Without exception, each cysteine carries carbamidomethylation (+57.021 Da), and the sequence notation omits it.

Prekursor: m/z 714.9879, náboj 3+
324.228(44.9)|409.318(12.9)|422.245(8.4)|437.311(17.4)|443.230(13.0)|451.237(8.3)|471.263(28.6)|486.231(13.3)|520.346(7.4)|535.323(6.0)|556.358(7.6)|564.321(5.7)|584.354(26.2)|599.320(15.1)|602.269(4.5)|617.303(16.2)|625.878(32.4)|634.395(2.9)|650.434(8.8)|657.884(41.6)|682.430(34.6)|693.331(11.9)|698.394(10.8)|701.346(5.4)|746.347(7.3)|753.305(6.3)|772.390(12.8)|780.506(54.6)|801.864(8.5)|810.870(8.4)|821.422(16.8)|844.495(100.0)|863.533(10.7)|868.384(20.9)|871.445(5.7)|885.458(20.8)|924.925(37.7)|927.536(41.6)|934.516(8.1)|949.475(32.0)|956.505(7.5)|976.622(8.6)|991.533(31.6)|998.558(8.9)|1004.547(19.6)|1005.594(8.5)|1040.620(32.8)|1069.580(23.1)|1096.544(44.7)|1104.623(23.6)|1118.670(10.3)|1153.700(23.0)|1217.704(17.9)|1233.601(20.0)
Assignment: FM[Oxidation]LDEEEHFQEQLFER
Est. probability: 0.99
Formula: C95H135N23O32S
Precursor error: +2.5 ppm
Marked peaks:
324.228(44.9) none|409.318(12.9) none|422.245(8.4) none|437.311(17.4) none|443.230(13.0) none|451.237(8.3) none|471.263(28.6) none|486.231(13.3) none|520.346(7.4) none|535.323(6.0) none|556.358(7.6) none|564.321(5.7) y4+|584.354(26.2) none|599.320(15.1) none|602.269(4.5) none|617.303(16.2) y9++|625.878(32.4) none|634.395(2.9) none|650.434(8.8) none|657.884(41.6) none|682.430(34.6) none|693.331(11.9) none|698.394(10.8) none|701.346(5.4) none|746.347(7.3) y11++|753.305(6.3) none|772.390(12.8) none|780.506(54.6) none|801.864(8.5) y12-H2O++|810.870(8.4) y12++|821.422(16.8) y6+|844.495(100.0) none|863.533(10.7) none|868.384(20.9) y13++|871.445(5.7) none|885.458(20.8) none|924.925(37.7) y14++|927.536(41.6) none|934.516(8.1) none|949.475(32.0) y7+|956.505(7.5) none|976.622(8.6) none|991.533(31.6) none|998.558(8.9) none|1004.547(19.6) none|1005.594(8.5) none|1040.620(32.8) none|1069.580(23.1) none|1096.544(44.7) y8+|1104.623(23.6) none|1118.670(10.3) none|1153.700(23.0) none|1217.704(17.9) none|1233.601(20.0) y9+

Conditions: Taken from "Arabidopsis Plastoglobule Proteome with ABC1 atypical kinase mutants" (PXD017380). Organism: Arabidopsis thaliana. Experimental condition: strain: Col-0; time: 2.5 weeks growth; medium: soil, 16 hour photoperiod. Protein cleavage by trypsin. Instrument = Q Exactive.